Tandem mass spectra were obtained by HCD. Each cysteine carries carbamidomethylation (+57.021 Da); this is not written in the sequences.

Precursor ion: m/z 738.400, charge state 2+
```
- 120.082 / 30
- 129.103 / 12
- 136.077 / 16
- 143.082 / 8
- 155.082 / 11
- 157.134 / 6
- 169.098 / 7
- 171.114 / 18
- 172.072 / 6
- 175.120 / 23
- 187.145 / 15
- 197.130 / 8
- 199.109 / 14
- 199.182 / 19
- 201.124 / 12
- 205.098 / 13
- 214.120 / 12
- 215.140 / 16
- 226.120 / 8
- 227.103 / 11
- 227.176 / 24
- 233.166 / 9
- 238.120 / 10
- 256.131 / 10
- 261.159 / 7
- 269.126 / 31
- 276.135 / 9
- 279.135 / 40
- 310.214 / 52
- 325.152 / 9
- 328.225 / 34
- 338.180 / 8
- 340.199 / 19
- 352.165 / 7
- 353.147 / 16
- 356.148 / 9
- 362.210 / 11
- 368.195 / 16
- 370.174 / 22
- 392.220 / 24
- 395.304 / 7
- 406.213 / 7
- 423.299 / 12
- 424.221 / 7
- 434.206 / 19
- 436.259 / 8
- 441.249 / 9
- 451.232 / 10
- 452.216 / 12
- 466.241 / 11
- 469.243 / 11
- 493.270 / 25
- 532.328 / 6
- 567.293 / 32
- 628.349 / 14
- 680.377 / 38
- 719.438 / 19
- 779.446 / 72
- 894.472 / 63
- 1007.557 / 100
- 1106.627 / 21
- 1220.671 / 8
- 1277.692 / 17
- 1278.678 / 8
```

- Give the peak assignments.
  1007.557 -> y_8+, 779.446 -> y_6+, 894.472 -> y_7+, 680.377 -> y_5+, 567.293 -> y_4+, 269.126 -> PGN internal, 175.120 -> y_1+, 370.174 -> b_4+, 1106.627 -> y_9+, 171.114 -> a_2+, 1277.692 -> y_11+, 368.195 -> PGNV internal, 215.140 -> LT internal, 136.077 -> imm(Y), 353.147 -> b_4-NH3+, 187.145 -> LT-CO internal, 199.109 -> b_2+, 214.120 -> NV internal, 452.216 -> b_5-NH3+, 155.082 -> PG internal, 469.243 -> b_5+, 466.241 -> y_3+, 238.120 -> b_3-H2O+, 451.232 -> b_5-H2O+, 256.131 -> b_3+, 441.249 -> a_5+, 197.130 -> LT-H2O internal, 338.180 -> y_2+, 1220.671 -> y_10+, 352.165 -> b_4-H2O+, 172.072 -> GN internal

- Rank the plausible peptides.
  TPGNVLDVLTQYR
Certainty: 0.99